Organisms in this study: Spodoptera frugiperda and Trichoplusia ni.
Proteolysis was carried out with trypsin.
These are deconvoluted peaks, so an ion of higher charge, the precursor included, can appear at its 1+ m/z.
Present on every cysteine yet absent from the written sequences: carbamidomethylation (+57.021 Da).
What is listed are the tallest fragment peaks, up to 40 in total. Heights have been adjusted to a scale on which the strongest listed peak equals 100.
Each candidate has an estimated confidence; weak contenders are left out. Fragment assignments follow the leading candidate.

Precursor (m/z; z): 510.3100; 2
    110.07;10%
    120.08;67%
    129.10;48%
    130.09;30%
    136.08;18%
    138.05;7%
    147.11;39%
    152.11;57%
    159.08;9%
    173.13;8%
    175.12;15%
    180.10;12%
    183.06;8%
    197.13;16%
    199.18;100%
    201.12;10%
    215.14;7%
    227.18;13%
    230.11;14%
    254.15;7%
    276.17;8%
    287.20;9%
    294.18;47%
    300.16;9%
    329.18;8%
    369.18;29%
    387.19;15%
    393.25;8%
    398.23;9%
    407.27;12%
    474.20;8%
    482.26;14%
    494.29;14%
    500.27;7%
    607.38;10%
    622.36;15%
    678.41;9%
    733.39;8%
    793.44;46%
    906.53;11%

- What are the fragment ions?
  * 147.11 = y1 +K
* 294.18 = y2 +F
* 407.27 = y3 +L
* 494.29 = y4 +S
* 607.38 = y5 +L
* 678.41 = y6 +A
* 793.44 = y7 +D
* 906.53 = y8 +L
* 227.18 = b2 +LL
* 129.10 = y1-H2O
* 130.09 = y1-NH3
* 276.17 = y2-H2O
* 199.18 = a2
* 173.13 = int LS-CO
* 201.12 = int LS
* 300.16 = int LDA
* 387.19 = int DALS
* 120.08 = imm. F

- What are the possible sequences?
  LLDALSLFK, 0.99

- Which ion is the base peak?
  At m/z 199.18: a2, corresponding to the first 2 residues (LL), charge 1+, minus CO.

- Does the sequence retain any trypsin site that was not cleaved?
  Missed sites: 0.